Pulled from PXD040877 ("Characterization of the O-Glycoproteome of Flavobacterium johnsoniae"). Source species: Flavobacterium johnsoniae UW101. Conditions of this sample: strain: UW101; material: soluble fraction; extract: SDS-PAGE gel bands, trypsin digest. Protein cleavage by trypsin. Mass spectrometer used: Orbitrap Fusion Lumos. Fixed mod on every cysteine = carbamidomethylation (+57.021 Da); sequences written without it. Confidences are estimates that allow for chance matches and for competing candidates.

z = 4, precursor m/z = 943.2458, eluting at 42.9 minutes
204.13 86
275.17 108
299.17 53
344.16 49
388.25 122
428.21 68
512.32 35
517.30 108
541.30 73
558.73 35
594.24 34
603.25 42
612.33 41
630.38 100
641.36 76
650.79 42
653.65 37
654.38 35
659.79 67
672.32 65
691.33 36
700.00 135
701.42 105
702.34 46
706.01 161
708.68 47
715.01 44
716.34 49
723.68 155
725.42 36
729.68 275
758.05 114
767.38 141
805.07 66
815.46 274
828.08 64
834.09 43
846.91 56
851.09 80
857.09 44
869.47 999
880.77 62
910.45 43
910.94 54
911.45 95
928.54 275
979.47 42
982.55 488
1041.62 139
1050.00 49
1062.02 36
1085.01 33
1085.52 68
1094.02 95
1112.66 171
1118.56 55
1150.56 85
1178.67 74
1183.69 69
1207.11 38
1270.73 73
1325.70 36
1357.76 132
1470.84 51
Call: RLIEELDIPVM[+15.9949]HDDQHGTAIISSAALINALELAGK - confident
PTMs: oxidation on M11; Formula: C164H273N45O54S; Calculated mass: 3768.9720 Da; Share of listed intensity explained: 78%; Bond coverage: 26 of 34; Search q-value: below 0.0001; Protein: Malate dehydrogenase (Oxaloacetate-decarboxylating) (NADP(+))., Phosphate acetyltransferase (Fjoh_1651, A5FJD9); Protein positions: 150-184; Taxon: Flavobacterium johnsoniae; Precursor neutral mass: 3768.954 Da; Stretches of unproven order: R1-E4, L6-D7, P9-V10, H12-D14, G34-K35
Fragment matches: y2 at 204.13, y3 at 275.17, internal-INA at 299.17, internal-PVM[+15.9949] at 344.16, y4 at 388.25, internal-NALE at 428.21, b4 at 512.32, y5 at 517.30, y6 at 630.38, b5 at 641.36, b17^3 at 672.32, y7 at 701.42, b18^3 at 706.01, b19^3 at 729.68, b20^3 at 767.38, b21^3 at 805.07, y8 at 815.46, b22^3 at 834.09, b14^2 at 846.91, b7 at 869.47, b25^3 at 910.45, b15^2 at 910.94, b15^2 M+1 at 911.45, y9 at 928.54, b16^2 at 979.47, b8 at 982.55, y10 at 1041.62, b18-17^2 at 1050.00, b19-18^2 at 1085.01, b19-17^2 at 1085.52, b19^2 at 1094.02, y11 at 1112.66, b20^2 at 1150.56, b10 at 1178.67, y12 at 1183.69, b21^2 at 1207.11, y13 at 1270.73, b11 at 1325.70, y14 at 1357.76, y15 at 1470.84